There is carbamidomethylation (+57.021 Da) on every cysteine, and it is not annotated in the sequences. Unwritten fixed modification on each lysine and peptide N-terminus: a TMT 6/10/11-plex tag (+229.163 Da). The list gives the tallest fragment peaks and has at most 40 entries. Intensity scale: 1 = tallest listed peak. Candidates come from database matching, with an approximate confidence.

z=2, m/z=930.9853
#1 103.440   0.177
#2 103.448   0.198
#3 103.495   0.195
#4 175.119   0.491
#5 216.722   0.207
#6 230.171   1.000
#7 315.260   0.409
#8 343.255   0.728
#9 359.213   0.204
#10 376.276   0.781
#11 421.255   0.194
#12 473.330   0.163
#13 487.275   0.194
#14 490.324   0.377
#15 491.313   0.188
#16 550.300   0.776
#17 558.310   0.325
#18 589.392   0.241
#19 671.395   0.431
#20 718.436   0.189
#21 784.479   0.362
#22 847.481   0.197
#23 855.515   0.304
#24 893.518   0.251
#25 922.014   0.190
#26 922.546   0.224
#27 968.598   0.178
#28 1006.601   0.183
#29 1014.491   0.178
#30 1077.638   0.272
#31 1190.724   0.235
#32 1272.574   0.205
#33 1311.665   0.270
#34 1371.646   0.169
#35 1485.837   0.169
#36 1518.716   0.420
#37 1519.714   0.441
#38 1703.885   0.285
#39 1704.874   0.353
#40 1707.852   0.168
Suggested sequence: IFVEESVYDEFVR (0.99)
Molecular formula: C84[13C]4H130N17[15N]O26
Error: +2.8 ppm
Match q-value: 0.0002
Observed mass: 1859.956 Da
Assigned peaks:
- 175.119: y1
- 230.171: cleaved tag
- 315.260: a1
- 343.255: b1
- 421.255: y3
- 490.324: b2
- 550.300: y4
- 589.392: b3
- 718.436: b4
- 847.481: b5
- 1014.491: y8
- 1272.574: y10
- 1311.665: b9
- 1371.646: y11
- 1518.716: y12
- 1519.714: y12 M+1

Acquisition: The biological material was derived from Rattus norvegicus. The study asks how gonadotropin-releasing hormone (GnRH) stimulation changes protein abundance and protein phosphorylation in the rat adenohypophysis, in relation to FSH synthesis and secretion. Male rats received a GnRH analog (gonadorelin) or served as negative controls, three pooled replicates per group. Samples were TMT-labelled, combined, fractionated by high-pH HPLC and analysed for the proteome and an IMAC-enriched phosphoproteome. Conditions of this sample: material: adenohypophysis; multiplexed conditions: negative control and GnRH (gonadorelin) treated. Proteolytic enzyme: trypsin. Mass spectrometer Q Exactive HF, fragmentation HCD.